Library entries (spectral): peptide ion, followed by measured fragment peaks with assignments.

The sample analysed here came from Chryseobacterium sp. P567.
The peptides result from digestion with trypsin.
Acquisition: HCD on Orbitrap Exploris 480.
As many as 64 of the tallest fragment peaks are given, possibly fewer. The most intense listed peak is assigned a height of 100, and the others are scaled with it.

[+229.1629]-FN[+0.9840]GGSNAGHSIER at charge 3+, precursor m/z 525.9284
110.071 100 H immonium
112.087 5 R-NH3 immonium
120.081 8 F immonium
158.092 6 y1-NH3
167.093 10 internal-GH-CO
175.119 41 y1
178.061 5
184.072 5
195.087 13 internal-GH
202.077 51
225.099 5 internal-HS
230.170 18 intact tag
269.125 4
287.135 8 y2-NH3
304.161 9 y2
312.167 15 y5-H2O^2+
321.172 38 y5^2+
329.164 4
332.164 8
340.677 6 y6-H2O^2+
349.682 15 y6^2+
372.679 5
377.239 8 b1
385.202 11 y7^2+
395.189 8
417.245 19 y3
425.196 6
475.344 4
492.265 25 b2
504.277 92 y4
514.248 13 y10^2+
519.923 7 precursor-H2O^3+
520.254 19 precursor-NH3^3+
522.757 6
536.753 9 b9^2+
549.287 14 b3
571.265 6 b10-H2O^2+
576.333 4
578.312 4 a4
580.271 4 b10^2+
606.308 48 b4
641.335 40 y5
663.324 4
665.346 13 a5
675.329 21 b5-H2O
680.348 5 y6-H2O
693.340 48 b5
698.357 60 y6
708.343 8
710.369 9
769.393 22 y7
779.383 14 a6
789.373 4 b6-H2O
807.382 51 b6
850.423 8 a7
878.420 17 b7
883.439 6 y8
893.542 4
894.550 6
896.547 21
918.417 12 b8-NH3
935.440 35 b8
1084.516 4 y11
1199.539 5 y12
Est. probability: 0.99

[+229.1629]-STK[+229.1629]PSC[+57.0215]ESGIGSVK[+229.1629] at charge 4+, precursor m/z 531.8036
110.071 4
117.066 2 internal-SG-CO
133.043 4 C(cam) immonium
141.102 2
143.118 6 internal-GI-CO
145.061 4 internal-SG
159.113 6
171.112 2 internal-GI
181.060 2
197.128 3
198.122 2
199.071 2
202.077 6
226.119 2
230.170 12 intact tag
238.175 3 y2^2+
288.203 2
301.197 5 y4-H2O^2+
359.102 2
374.260 3
375.273 2
376.276 58 y1
387.756 3
388.257 35 b3^2+
436.783 2 b4^2+
466.303 2
471.294 6 b5-H2O^2+
475.344 19 y2
479.800 2
480.300 17 b5^2+
511.274 2
514.810 6
546.317 8
551.311 1 b6-H2O^2+
560.315 19 b6^2+
562.375 15 y3
601.387 14 y4-H2O
610.839 10
618.393 2
619.397 53 y4
624.337 2
624.836 25 b7^2+
653.344 2
654.354 8
659.346 4 b8-H2O^2+
667.854 2
668.352 28 b8^2+
673.860 3
674.867 4
681.858 3
682.866 16
687.858 16 b9-H2O^2+
696.361 7
696.863 100 b9^2+
732.479 2 y5
739.407 8
753.407 7 b10^2+
775.507 2 b3
781.914 8 b11^2+
789.501 3 y6
811.431 1
816.425 6 b12-H2O^2+
825.429 2 b12^2+
1235.586 2
Est. probability: 0.99

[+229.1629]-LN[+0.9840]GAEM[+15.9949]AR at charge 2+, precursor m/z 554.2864
158.092 3 y1-NH3
175.119 8 y1
200.150 1
202.077 3
229.129 2 y2-NH3
230.170 11 intact tag
246.156 2 y2
312.167 2
315.259 5 a1
329.193 4 y3-CH4SO
343.254 6 b1
361.264 4
386.295 1
430.286 1 a2
458.281 25 b2
472.765 2
479.269 8
508.775 2
513.283 1
513.776 1
515.304 2 b3
522.287 100 precursor-CH4SO^2+
545.281 2 precursor-H2O^2+
546.775 3
558.345 1 a4
586.292 22 y6-CH4SO
586.340 2 b4
629.382 1
650.292 6 y6
655.314 2
684.295 1
687.387 4 a5
701.320 10 y7-CH4SO
715.381 9 b5
765.317 2 y7
798.418 3 b6-CH4SO
814.401 2
862.417 1 b6
869.454 2 b7-CH4SO
885.440 5
886.440 11
950.437 3
Est. probability: 0.99

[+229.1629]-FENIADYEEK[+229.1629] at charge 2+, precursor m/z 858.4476
110.071 4
136.075 22 Y immonium
173.149 14
186.153 6
187.144 4
202.077 23
203.066 7
230.170 100 intact tag
274.103 4
349.244 12 a1
359.213 5
376.275 40 y1
377.238 20 b1
458.279 4
478.286 9 a2
487.307 4 y2-H2O
505.318 20 y2
506.280 33 b2
551.303 4
573.308 8
592.329 5 a3
620.323 43 b3
631.344 4
632.345 5
634.361 14 y3
644.401 5
694.351 4
705.412 20 a4
723.349 8
733.407 26 b4
745.354 42
745.434 15
757.486 4
797.422 53 y4
804.444 16 b5
807.436 4
830.437 6
833.403 4
837.371 4
838.376 31
849.441 15 precursor-H2O^2+
849.935 18 precursor-NH3^2+
912.450 21 y5
919.470 61 b6
983.487 35 y6
1001.439 16
1082.531 12 b7
1096.570 11 y7
1102.488 4
1130.482 25
1210.612 15 y8
1211.579 17 b8
1229.554 3
1312.591 10
1339.657 14 y9
1340.624 14 b9
1358.627 8
1486.726 12
1541.742 5
1543.750 10
1558.767 7
1559.762 24
1560.773 30
1561.769 68
Est. probability: 0.99

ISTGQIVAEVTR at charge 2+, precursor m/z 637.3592
116.071 3
120.081 7
136.076 5
143.082 3
155.118 6
158.092 4 y1-NH3
159.076 7 internal-TG
161.092 5 internal-ST-CO
169.061 3
171.076 4 internal-ST-H2O
171.113 2 internal-VA
173.128 17 a2
175.119 14 y1
176.103 6
183.113 10 b2-H2O
186.087 13 internal-GQ
189.087 9 internal-ST
197.129 2
201.087 3 internal-AE
201.123 14 b2
202.078 6
214.155 2
228.098 3
230.170 9
254.150 3
259.140 8 y2-NH3
263.135 5
269.124 8 internal-TGQ-H2O
276.167 7 y2
284.160 7 b3-H2O
287.135 19 internal-TGQ
299.171 5 internal-GQI
300.155 6 internal-VAE
338.146 5
341.182 3 b4-H2O
356.156 4
358.209 4 y3-NH3
374.167 9 internal-STGQ
375.235 14 y3
376.276 3
400.219 4 internal-TGQI
442.229 2
449.261 5 y8-H2O^2+
451.231 3
452.213 3
459.255 2 a5
469.240 3 b5-H2O
470.224 3 b5-NH3
487.251 7 b5
504.278 14 y4
528.297 3 y10-H2O^2+
575.315 56 y5
674.383 100 y6
693.339 3
787.466 69 y7
898.497 6 y8-NH3
915.524 18 y8
955.519 5 y9-NH3
972.546 47 y9
1073.595 32 y10
1124.604 4
1142.615 3 y11-H2O
1143.604 4 y11-NH3
1160.626 32 y11
Est. probability: 0.99

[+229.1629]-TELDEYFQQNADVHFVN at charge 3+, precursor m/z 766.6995
110.071 30 H immonium
119.049 3
120.081 100 F immonium
133.061 14 y1
136.076 72 Y immonium
165.102 7
175.119 3
202.078 34
219.150 3
230.170 15 intact tag
237.135 6 internal-VH
240.098 5
245.077 3 internal-DE
257.124 4 internal-QQ
257.139 4 internal-HF-CO
276.134 9 internal-FQ
283.144 3
285.135 12 internal-HF
329.239 5
331.219 3 b1
352.161 4 internal-DVH
366.194 4
376.276 13
384.203 10 internal-VHF
388.180 3
423.199 4 internal-ADVH
460.261 11 b2
499.231 6 y4-NH3
516.257 11 y4
530.350 12
537.241 8
570.268 4
573.344 11 b3
584.260 5
591.279 5
598.299 4 y5-NH3
615.323 5 y5
648.273 6
684.309 5
688.372 43 b4
693.417 3
732.448 4
775.359 7
776.334 4
789.420 13 a5
795.346 4
801.392 3 y7
816.412 4
817.413 91 b5
894.419 3
915.432 3 y8
922.432 5
923.399 4
952.483 15 a6
980.477 59 b6
1026.462 4 y9-NH3
1036.469 10
1099.546 5 a7
1127.547 15 b7
1136.508 4
1137.502 4
1154.531 3 y10-NH3
1167.508 5
1255.604 5 b8
Est. probability: 0.99